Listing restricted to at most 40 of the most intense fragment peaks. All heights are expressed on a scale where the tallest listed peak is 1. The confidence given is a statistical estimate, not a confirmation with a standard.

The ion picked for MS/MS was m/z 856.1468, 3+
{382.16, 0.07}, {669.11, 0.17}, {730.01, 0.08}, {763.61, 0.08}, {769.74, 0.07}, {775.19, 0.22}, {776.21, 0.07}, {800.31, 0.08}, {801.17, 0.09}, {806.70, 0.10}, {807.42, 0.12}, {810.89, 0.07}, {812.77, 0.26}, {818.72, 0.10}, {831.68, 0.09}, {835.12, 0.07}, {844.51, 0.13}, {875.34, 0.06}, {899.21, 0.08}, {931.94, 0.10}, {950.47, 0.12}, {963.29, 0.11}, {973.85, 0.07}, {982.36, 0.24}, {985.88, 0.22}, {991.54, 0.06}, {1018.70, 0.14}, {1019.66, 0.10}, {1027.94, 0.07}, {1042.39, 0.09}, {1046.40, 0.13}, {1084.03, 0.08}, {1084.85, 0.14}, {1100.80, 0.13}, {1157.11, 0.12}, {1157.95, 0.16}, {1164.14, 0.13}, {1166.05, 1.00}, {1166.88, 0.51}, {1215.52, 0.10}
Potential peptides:
* HVYLEKVVVLRPDLSLTKNTEL | very high
PTMs: none
Mass error: -13.4 ppm
Backbone bonds with an ion: 15 of 21
Taxon: Bacillus subtilis
Neutral mass: 2565.419 Da
Marked peaks: {"y(9)": 1018.70, "y(16)++": 899.21, "y(17)++": 963.29, "y(18)++": 1027.94, "y(19)++": 1084.03, "y(20)++": 1166.05, "y(21)++": 1215.52, "b(11)++": 669.11, "b(13)++": 775.19, "b(14)++": 831.68, "b(15)++": 875.34, "b(16)++": 931.94, "b(17)++": 982.36, "b(18)++": 1046.40, "b(20)+++": 769.74, "b(21)+++": 812.77, "b(3)-H2O": 382.16, "b(8)-H2O": 950.47, "y(14)++ or y(7)-H2O": 800.31, "y(9) isotope": 1019.66}

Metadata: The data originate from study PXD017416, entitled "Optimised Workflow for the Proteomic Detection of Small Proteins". Sample from Bacillus subtilis subsp. subtilis str. 168. Conditions of this sample: strain: 168 trp+; material: cells (intracellular proteins); extract: Arg-C digest; method: LTQ Orbitrap Elite, CID. Fragmentation | CID. Expect fragment mass errors of up to 0.5 m/z.